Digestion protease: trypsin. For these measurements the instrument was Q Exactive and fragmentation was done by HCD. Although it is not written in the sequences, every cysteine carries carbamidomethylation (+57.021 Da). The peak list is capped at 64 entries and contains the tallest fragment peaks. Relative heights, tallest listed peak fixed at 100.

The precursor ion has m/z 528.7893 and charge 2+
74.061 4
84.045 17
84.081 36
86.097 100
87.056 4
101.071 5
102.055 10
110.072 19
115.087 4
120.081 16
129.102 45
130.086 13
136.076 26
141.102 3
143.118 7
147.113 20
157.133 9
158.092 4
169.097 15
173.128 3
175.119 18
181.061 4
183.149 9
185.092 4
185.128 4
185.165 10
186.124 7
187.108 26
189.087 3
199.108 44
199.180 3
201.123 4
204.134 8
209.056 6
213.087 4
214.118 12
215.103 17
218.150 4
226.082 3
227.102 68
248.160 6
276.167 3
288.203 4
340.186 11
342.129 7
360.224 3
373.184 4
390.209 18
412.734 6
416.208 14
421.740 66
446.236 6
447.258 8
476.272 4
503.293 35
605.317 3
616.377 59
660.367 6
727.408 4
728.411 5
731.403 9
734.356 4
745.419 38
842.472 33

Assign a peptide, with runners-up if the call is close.
VDPEIINTR (0.99)

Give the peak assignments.
- 175.119: y1
- 276.167: y2
- 390.209: y3
- 503.293: y4
- 616.377: y5
- 745.419: y6
- 842.472: y7
- 421.740: y7^2
- 215.103: b2
- 158.092: y1-17
- 373.184: y3-17
- 727.408: y6-18
- 412.734: y7-18^2
- 187.108: a2
- 185.092: int. DP-28
- 199.108: int. PE-28
- 213.087: int. DP
- 227.102: int. PE
- 340.186: int. PEI
- 342.129: int. DPE
- 74.061: imm T
- 84.045: imm E-18
- 86.097: imm L/I
- 87.056: imm N
- 102.055: imm E

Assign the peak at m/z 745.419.
Identity of m/z 745.419: y6 - the last 6 residues (EIINTR), charge 1+.

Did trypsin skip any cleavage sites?
It has none.

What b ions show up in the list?
b2.